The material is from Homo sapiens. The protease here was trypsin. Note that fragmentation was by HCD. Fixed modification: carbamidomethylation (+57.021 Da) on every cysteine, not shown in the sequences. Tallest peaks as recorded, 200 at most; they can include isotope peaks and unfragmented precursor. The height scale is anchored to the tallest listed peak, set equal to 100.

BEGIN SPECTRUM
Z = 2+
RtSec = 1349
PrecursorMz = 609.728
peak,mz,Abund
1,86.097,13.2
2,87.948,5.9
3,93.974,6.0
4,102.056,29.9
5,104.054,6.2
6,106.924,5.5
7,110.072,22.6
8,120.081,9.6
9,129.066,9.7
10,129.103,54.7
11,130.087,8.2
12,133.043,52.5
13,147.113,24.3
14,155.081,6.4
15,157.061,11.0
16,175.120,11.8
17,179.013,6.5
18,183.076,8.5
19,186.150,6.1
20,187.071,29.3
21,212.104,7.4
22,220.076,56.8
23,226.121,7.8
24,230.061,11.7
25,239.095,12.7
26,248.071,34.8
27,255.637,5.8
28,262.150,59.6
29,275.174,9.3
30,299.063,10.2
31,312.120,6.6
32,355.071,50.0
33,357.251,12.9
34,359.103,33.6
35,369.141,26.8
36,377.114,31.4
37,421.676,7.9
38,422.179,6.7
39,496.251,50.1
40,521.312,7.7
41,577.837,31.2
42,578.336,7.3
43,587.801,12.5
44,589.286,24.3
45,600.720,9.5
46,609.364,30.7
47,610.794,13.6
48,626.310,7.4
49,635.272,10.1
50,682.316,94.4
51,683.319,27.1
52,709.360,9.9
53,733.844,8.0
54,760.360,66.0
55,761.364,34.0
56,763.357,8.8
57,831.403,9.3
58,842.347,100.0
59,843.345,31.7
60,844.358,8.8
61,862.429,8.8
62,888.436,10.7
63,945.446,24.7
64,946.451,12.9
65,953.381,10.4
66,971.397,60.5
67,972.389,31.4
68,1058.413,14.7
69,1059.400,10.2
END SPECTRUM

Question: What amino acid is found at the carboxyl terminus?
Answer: Residue: arginine (R).

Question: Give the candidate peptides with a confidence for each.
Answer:
1. CSECGESFSR: 99%

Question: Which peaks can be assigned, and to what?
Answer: {"175.12": "y(1)", "262.15": "y(2)", "496.25": "y(4)", "682.32": "y(6)", "842.35": "y(7)", "421.68": "y(7)++", "971.40": "y(8)", "1058.41": "y(9)", "248.07": "b(2)", "377.11": "b(3)", "953.38": "y(8)-H2O", "230.06": "b(2)-H2O", "359.10": "b(3)-H2O", "133.04": "a(1)", "220.08": "a(2)", "600.72": "parent-H2O++", "187.07": "internal GE", "102.06": "imm. E", "120.08": "imm. F", "422.18": "y(7)++ isotope", "683.32": "y(6) isotope", "843.35": "y(7) isotope"}

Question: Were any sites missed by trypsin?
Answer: No missed sites.